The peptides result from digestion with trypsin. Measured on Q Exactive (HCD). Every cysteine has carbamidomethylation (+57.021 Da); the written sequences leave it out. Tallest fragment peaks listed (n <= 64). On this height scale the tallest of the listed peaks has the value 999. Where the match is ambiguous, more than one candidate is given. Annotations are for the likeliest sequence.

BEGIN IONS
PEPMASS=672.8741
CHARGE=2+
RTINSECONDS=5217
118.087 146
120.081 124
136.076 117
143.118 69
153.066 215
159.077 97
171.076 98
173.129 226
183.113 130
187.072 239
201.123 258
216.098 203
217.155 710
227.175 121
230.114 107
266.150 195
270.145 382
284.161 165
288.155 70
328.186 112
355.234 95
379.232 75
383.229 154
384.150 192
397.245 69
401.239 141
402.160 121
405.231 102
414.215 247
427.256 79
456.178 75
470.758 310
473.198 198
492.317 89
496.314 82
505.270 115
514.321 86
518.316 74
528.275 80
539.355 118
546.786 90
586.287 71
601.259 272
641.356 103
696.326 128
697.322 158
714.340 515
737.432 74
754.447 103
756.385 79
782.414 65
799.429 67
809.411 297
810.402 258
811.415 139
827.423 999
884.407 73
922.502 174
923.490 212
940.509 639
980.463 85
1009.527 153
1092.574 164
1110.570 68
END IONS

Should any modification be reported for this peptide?
No modification to report.

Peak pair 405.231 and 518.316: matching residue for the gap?
Gap 113.085: leucine or isoleucine (L/I), residue mass 113.084.

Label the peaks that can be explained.
y1: 118.087
a2: 159.077
int LS-28: 173.129
int LS-18: 183.113
b2: 187.072
int LS: 201.123
int SQ: 216.098
y2: 217.155
int LL: 227.175
int STV-18: 270.145
int STV: 288.155
int QLL: 355.234
b4-18: 384.150
int LSTV: 401.239
b4: 402.160
y4: 405.231
b5-17: 456.178
b5: 473.198
y5: 518.316
b6: 601.259
b7-18: 696.326
b7-17: 697.322
b7: 714.340
a8: 799.429
b8-18: 809.411
b8-17: 810.402
b8: 827.423
b9-18: 922.502
b9-17: 923.490
b9: 940.509
b10-18: 1009.527
b11-18: 1110.570

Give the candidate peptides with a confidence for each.
ADSQAQLLLSTVV [0.99]

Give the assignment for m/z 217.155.
m/z 217.155 is due to y2, that is, the last 2 residues (VV), charge 1+.